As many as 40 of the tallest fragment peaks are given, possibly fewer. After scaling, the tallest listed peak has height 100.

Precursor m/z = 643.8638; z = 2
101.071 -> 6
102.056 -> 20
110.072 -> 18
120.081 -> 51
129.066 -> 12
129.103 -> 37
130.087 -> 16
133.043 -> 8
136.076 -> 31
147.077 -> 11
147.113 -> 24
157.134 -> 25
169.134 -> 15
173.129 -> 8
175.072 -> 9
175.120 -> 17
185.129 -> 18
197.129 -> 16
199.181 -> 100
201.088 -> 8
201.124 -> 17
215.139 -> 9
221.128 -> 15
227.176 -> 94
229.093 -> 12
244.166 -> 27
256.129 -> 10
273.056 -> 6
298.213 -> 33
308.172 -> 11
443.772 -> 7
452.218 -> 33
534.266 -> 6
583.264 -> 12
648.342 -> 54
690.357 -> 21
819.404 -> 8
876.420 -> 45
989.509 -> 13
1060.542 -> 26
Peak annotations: 129.103 (y1-H2O), 130.087 (y1-NH3), 147.077 (int SS-CO), 147.113 (y1), 157.134 (int LA-CO), 169.134 (int PV-CO), 175.072 (int SS), 185.129 (int LA), 197.129 (int PV), 199.181 (a2), 227.176 (b2), 229.093 (int GGN), 298.213 (b3), 452.218 (y4), 534.266 (y5-NH3), 648.342 (y6), 819.404 (y8), 876.420 (y9), 989.509 (y10), 1060.542 (y11)
Assignment: ILALGGNPVSSMK
Confidence: confident, 99%
Elemental formula: C56H99N15O17S | Theoretical neutral mass: 1285.7064 Da | Error: +5.2 ppm | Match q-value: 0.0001 | Measured neutral mass: 1285.713 Da | Residues the ladder does not order: G6-N7, P8-V9, S10-M12

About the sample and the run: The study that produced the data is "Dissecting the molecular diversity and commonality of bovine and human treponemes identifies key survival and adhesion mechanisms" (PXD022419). Sample details: material: cell pellet. The protease here was trypsin. Source instrument: Q Exactive.